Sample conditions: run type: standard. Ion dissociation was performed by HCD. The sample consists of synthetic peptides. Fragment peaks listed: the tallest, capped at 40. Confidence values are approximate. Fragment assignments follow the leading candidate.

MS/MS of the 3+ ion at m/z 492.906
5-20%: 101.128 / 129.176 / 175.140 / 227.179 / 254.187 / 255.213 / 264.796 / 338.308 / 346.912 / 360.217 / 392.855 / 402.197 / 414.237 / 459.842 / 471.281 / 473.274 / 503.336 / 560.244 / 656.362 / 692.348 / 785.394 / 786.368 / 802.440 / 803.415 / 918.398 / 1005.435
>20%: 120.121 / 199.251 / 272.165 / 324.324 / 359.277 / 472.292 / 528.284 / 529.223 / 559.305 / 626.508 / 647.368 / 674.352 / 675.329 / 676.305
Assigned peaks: 472.292 = y4+; 674.352 = y6+; 918.398 = b8+; 1005.435 = b9+; 785.394 = y7-NH3+
Suggested sequence: RPC(+57.02)GGFQDSLSPR
Posterior probability: 90%
Competing matches: n/a
Mods: carbamidomethylation on C3; Calculated mass: 1475.6939 Da; Neutral mass: 1475.696 Da; Order not shown by the fragments: R1-Q7, L10-R13